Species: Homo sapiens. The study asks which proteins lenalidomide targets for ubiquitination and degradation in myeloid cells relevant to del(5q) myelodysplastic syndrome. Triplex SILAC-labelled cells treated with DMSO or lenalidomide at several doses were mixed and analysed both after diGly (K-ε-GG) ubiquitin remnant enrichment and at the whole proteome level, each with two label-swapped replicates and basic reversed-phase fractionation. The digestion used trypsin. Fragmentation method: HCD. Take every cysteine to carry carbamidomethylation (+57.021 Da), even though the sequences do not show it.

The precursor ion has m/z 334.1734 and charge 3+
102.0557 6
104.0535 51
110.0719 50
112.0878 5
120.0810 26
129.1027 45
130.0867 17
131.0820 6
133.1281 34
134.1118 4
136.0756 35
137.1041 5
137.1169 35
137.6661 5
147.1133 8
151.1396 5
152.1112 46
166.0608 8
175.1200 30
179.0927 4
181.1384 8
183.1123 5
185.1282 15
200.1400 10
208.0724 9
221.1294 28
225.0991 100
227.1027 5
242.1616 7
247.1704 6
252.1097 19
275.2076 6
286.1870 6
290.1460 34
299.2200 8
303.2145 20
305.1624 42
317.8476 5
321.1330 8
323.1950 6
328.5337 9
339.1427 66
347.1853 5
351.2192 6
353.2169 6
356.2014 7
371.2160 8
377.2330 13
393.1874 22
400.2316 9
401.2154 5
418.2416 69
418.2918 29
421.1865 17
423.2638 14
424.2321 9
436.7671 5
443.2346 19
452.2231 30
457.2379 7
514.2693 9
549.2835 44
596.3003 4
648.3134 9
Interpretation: SHNLMDRK, very high, 99%
Elemental formula: C40H69N15O13S
Precursor mass error: +6.4 ppm
Intensity explained: 55%
Measured neutral mass: 999.498 Da
Labelled peaks: [(104.0535, "immonium M"), (110.0719, "immonium H"), (112.0878, "immonium R-NH3"), (129.1027, "y1-H2O+"), (130.0867, "y1-NH3+"), (147.1133, "y1+"), (152.1112, "y2++"), (225.0991, "b2+"), (252.1097, "internal-HN"), (286.1870, "y2-NH3+"), (303.2145, "y2+"), (305.1624, "y7+++"), (321.1330, "b3-H2O+"), (339.1427, "b3+"), (400.2316, "y3-H2O+"), (401.2154, "y3-NH3+"), (418.2416, "y3+"), (424.2321, "a4+"), (452.2231, "b4+"), (457.2379, "y7++"), (549.2835, "y4+")]